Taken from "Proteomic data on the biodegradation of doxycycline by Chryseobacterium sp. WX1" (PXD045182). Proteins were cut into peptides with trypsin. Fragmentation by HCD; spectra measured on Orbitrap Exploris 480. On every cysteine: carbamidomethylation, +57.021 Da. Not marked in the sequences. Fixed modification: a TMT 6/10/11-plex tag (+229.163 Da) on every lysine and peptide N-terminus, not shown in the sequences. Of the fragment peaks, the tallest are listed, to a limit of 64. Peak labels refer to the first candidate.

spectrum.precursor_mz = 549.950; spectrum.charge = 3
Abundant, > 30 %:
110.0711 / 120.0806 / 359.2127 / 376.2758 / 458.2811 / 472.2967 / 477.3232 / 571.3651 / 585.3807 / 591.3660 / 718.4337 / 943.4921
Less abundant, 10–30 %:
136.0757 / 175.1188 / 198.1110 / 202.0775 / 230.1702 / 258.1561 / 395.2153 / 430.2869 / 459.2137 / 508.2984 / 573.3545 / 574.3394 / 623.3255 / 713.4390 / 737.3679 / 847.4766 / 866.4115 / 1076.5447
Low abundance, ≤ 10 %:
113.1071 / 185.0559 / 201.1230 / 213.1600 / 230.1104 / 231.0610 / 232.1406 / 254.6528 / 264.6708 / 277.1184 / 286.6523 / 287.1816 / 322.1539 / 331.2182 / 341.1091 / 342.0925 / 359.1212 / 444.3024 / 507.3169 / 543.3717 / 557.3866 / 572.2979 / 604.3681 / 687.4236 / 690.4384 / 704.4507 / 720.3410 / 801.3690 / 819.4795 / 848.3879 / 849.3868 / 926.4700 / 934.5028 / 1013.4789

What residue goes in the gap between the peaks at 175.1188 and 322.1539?
The gap is 147.0351, which matches methionine (M) with oxidation, residue mass 147.0354.

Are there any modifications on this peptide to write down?
Yes. Present: oxidation on M10.

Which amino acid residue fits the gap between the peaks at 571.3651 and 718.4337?
Delta = 147.0686; match: phenylalanine (F) (residue mass 147.0684).

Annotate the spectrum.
{"y1 +R": 175.1188, "y2 +M[+15.9949]": 322.1539, "y3 +H": 459.2137, "y3^2": 230.1104, "y4 +L": 572.2979, "y4^2": 286.6523, "y6 +ND": 801.3690, "b1 +E": 359.2127, "b2 +V": 458.2811, "b3 +L": 571.3651, "b4 +F": 718.4337, "b5 +E": 847.4766, "b7 +ND": 1076.5447, "b10^2 +LHM[+15.9949]": 737.3679, "y2-CH4SO": 258.1561, "y3-CH4SO": 395.2153, "y3-CH4SO^2": 198.1110, "y4-CH4SO": 508.2984, "y4-CH4SO^2": 254.6528, "y5-CH4SO": 623.3255, "y7-CH4SO": 866.4115, "y8-CH4SO": 1013.4789, "a1": 331.2182, "a2": 430.2869, "a3": 543.3717, "a4": 690.4384, "a5": 819.4795, "int. VL": 213.1600, "int. FE": 277.1184, "int. END-H2O": 341.1091, "int. END": 359.1212, "imm(H)": 110.0711, "imm(F)": 120.0806, "whole tag": 230.1702}

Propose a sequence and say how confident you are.
EVLFENDLHM[+15.9949]R - near certain